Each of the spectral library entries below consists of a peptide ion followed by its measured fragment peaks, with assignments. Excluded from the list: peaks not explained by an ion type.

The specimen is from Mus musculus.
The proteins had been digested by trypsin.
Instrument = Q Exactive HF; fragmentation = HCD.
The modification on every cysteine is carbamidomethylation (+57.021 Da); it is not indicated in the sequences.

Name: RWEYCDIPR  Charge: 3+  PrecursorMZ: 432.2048
    157.109   6 [y1-H2O]
    158.092   4 [y1-NH3]
    159.092   1 [imm. W]
    175.119   37 [y1]
    248.071   1 [CD-CO internal]
    254.162   4 [y2-H2O]
    255.145   28 [y2-NH3]
    272.172   83 [y2]
    276.065   7 [CD internal]
    315.193   5 [a2]
    326.163   2 [b2-NH3]
    330.661   3 [y5 2+]
    343.187   14 [b2]
    368.233   2 [y3-NH3]
    385.255   46 [y3]
    389.152   2 [CDI internal]
    439.131   2 [YCD internal]
    444.235   20 [a3]
    454.220   5 [b3-H2O]
    455.207   4 [b3-NH3]
    472.230   100 [b3]
    482.270   1 [y4-H2O]
    483.258   3 [y4-NH3]
    500.283   72 [y4]
    607.298   22 [a4]
    617.279   5 [b4-H2O]
    635.293   42 [b4]
    642.304   3 [y5-H2O]
    643.291   4 [y5-NH3]
    660.315   35 [y5]
    767.329   3 [a5]
    795.322   3 [b5]
    823.375   3 [y6]
    892.344   4 [b6-H2O]
    893.333   5 [b6-NH3]
    910.351   29 [b6]
Confidence: firm

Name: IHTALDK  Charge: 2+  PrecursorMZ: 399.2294
    147.113   47 [y1]
    173.092   13 [TA internal]
    223.156   22 [a2]
    239.115   9 [HT internal]
    244.129   9 [y2-H2O]
    251.150   67 [b2]
    262.141   35 [y2]
    333.681   51 [y6-H2O 2+]
    342.687   100 [y6 2+]
    375.224   19 [y3]
    390.223   17 [p-H2O 2+]
    405.225   9 [b4-H2O]
    423.239   8 [b4]
    446.261   13 [y4]
    518.309   8 [b5-H2O]
    529.296   6 [y5-H2O]
    547.309   69 [y5]
    666.352   8 [y6-H2O]
    684.367   20 [y6]
Confidence: firm

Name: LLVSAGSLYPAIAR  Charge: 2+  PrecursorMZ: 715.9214
    141.102   1 [PA-CO internal]
    159.076   3 [SA internal]
    159.113   3 [VS-CO internal]
    169.097   6 [PA internal]
    175.119   9 [y1]
    185.165   4 [LV-CO internal]
    187.108   8 [VS internal]
    199.180   64 [a2]
    201.123   1 [SL internal]
    213.160   3 [LV internal]
    216.098   3 [SAG internal]
    227.175   88 [b2]
    240.134   9 [VSA-H2O internal]
    246.156   6 [y2]
    258.143   4 [VSA internal]
    282.181   6 [PAI internal]
    300.193   3 [LVS internal]
    303.130   2 [SAGS internal]
    315.166   1 [VSAG internal]
    326.244   9 [b3]
    329.183   2 [AGSL internal]
    353.219   5 [PAIA internal]
    359.241   1 [y3]
    395.266   4 [b4-H2O]
    413.277   3 [b4]
    430.278   1 [y4]
    456.319   1 [a5]
    466.301   2 [b5-H2O]
    484.313   1 [b5]
    510.302   6 [y5-NH3]
    523.324   1 [b6-H2O]
    527.330   42 [y5]
    593.834   1 [y12-H2O 2+]
    610.356   2 [b7-H2O]
    628.364   2 [b7]
    673.368   2 [y6-NH3]
    690.393   38 [y6]
    803.477   21 [y7]
    890.513   22 [y8]
    929.519   2 [y9-H2O]
    930.499   1 [y9-NH3]
    947.531   82 [y9]
    1000.559   2 [y10-H2O]
    1018.568   39 [y10]
    1087.591   6 [y11-H2O]
    1105.600   100 [y11]
    1186.650   3 [y12-H2O]
    1204.668   38 [y12]
Confidence: firm

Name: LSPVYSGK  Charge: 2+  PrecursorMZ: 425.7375
    147.113   9 [y1]
    157.098   4 [SP-CO internal]
    167.082   2 [SP-H2O internal]
    169.134   39 [PV-CO internal]
    173.129   50 [a2]
    185.093   3 [SP internal]
    186.125   3 [y2-H2O]
    197.129   26 [PV internal]
    201.124   32 [b2]
    204.134   13 [y2]
    223.110   2 [YS-CO internal]
    251.101   2 [YS internal]
    273.155   2 [y3-H2O]
    284.163   4 [SPV internal]
    291.167   27 [y3]
    325.679   100 [y6 2+]
    360.193   9 [y7-H2O 2+]
    369.196   2 [y7 2+]
    436.219   4 [y4-H2O]
    447.225   4 [SPVY internal]
    454.230   75 [y4]
    553.299   35 [y5]
    632.340   4 [y6-H2O]
    650.351   65 [y6]
    719.373   2 [y7-H2O]
    737.384   16 [y7]
Confidence: firm